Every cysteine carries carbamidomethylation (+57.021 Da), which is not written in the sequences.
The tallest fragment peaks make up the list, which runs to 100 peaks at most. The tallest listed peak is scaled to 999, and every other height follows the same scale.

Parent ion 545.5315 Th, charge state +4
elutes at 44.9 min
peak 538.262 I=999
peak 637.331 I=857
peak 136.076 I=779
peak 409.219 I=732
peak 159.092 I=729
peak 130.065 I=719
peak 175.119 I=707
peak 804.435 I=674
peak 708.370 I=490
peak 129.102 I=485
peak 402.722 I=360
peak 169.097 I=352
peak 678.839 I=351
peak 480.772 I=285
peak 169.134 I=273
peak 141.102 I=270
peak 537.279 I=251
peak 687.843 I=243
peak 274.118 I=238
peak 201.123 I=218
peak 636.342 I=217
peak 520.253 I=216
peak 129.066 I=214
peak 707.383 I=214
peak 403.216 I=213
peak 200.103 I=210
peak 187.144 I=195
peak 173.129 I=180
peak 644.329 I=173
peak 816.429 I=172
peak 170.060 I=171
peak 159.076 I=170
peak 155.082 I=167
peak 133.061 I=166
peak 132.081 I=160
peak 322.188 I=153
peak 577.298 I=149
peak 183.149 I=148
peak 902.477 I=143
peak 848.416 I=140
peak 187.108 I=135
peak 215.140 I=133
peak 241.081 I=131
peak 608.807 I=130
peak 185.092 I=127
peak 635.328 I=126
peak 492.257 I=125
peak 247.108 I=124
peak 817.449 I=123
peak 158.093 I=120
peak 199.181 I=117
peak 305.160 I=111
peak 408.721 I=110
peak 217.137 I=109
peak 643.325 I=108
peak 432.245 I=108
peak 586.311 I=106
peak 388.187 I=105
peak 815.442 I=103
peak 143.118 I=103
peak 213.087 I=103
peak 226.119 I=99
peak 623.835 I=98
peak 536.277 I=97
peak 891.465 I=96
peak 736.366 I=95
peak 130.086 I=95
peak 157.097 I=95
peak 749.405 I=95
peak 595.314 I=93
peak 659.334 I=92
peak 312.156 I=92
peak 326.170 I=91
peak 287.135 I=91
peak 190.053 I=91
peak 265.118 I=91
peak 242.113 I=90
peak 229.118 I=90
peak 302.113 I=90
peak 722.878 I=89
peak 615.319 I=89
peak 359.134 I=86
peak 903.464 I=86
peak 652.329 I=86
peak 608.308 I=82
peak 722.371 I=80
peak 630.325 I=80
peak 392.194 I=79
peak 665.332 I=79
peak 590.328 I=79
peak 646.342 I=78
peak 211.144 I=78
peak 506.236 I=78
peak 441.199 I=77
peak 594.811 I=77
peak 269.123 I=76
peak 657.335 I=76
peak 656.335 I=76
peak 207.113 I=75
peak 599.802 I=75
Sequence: EYRKPIDWGAASPAVQSFR selected as M+1
How sure: 85%
Formula: C99H148N28O28; Theoretical neutral mass: 2177.1018 Da; Matched intensity: 39%; From protein: Gamma-crystallin S (CRYGS, P22914); Species: Homo sapiens; Observed mass: 2178.097 Da (M+1 peak); Residues whose order the peaks leave open: E1-D7, W8-A10
Matched peaks: 136.076 (Y immonium) | 158.093 (y1-17) | 159.092 (W immonium) | 175.119 (y1) | 200.103 (int. GAA) | 265.118 (a2) | 287.135 (int. GAAS) | 305.160 (y2-17) | 322.188 (y2) | 326.170 (int. PID) | 359.134 (int. DWG) | 392.194 (y3-17) | 402.722 (y7^2+) | 409.219 (y3) | 520.253 (y4-17) | 537.279 (y4) | 599.802 (b10-18^2+) | 608.807 (b10^2+) | 630.325 (int. PAVQSF) | 635.328 (b11-18^2+) | 636.342 (y5) | 644.329 (b11^2+) | 657.335 (b5-17) | 678.839 (b12-18^2+) | 687.843 (b12^2+) | 707.383 (y6) | 736.366 (b13^2+) | 804.435 (y7) | 891.465 (y8) | 902.477 (b7)

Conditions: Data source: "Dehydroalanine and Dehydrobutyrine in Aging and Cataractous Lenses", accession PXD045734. The sample analysed here came from Homo sapiens. Experimental condition: material: lens fiber cells; extract: urea-insoluble fraction; lens region: outer nucleus. Proteins were proteolysed with trypsin. Data were collected with HCD fragmentation on Q Exactive.